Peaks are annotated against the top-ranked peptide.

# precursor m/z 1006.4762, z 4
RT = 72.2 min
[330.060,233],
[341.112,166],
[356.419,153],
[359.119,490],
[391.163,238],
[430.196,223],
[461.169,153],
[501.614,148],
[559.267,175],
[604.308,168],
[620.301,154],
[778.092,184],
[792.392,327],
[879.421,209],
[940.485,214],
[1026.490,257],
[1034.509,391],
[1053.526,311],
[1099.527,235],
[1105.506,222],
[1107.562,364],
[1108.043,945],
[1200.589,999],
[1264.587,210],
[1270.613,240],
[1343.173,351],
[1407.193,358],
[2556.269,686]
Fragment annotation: 359.119 b4, 1107.562 y19++, 1407.193 y26++, 1343.173 y25++, 792.392 y7, 1026.490 y9, 1270.613 y23-NH3++, 391.163 internal FQD, 430.196 internal SNVE, 879.421 y8, 604.308 y5, 341.112 b4-H2O
Matches:
  ADGDVFQDFSKQGASANAFTSFTRTAYLFSSTSNVER	60%
  something unlisted	40%
Precursor neutral mass: 4021.876 Da

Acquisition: Sample details: organism: Bacillus sp. Protease for the digest: trypsin.